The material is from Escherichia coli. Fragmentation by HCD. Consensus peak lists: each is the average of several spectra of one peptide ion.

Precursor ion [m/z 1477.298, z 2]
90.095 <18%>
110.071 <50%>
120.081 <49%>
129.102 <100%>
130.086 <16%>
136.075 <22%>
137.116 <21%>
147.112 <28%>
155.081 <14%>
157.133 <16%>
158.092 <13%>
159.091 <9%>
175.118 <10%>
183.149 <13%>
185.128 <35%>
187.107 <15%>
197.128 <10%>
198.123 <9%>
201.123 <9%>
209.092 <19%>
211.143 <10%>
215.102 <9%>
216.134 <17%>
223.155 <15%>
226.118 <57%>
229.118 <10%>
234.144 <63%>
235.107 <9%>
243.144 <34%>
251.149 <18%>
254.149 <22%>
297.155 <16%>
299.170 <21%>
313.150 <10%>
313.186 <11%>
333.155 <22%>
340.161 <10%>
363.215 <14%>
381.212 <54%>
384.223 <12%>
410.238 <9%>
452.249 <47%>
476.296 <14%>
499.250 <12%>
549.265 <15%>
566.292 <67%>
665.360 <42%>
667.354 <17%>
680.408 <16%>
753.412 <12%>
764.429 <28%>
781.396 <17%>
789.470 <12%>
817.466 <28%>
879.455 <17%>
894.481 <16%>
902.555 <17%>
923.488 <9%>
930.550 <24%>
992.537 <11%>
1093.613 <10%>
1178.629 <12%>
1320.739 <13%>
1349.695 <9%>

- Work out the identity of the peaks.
  147.11  y1
234.14  y2
381.21  y3
452.25  y4
566.29  y5
665.36  y6
764.43  y7
879.46  y8
992.54  y9
1178.63  y11
1349.70  y13
185.13  b2
299.17  b3
680.41  b7
817.47  b8
930.55  b9
1093.61  b10
1320.74  b12
753.41  b15++
129.10  y1-H2O
130.09  y1-NH3
216.13  y2-H2O
549.27  y5-NH3
410.24  b4-NH3
923.49  b19-NH3++
157.13  a2
789.47  a8
902.56  a9
155.08  int(PG)
187.11  int(SV)
201.12  int(LD-CO)
215.10  int(DV)
223.16  int(HI-CO)
229.12  int(LD)
235.11  int(FS)
243.14  int(NK)
251.15  int(HI)
254.15  int(PGV)
313.19  int(VVN)
333.16  int(NAF)
384.22  int(VVNA)
667.35  int(PGVHIY)
110.07  immonium H
120.08  immonium F
136.08  immonium Y

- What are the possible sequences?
  LANKPGVHIYNLGAGVGNSVLDVVNAFSK
Conf.: 0.99

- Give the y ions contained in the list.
  y1, y2, y3, y4, y5, y6, y7, y8, y9, y11 and y13.

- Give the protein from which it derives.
  UDP-glucose 4-epimerase (galE, P09147), residues 250 to 278.

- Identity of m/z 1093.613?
  The m/z 1093.613 peak is b10, meaning the first 10 residues (LANKPGVHIY), charge 1+.

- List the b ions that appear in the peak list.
  b2, b3, b7, b8, b9, b10, b12 and b15.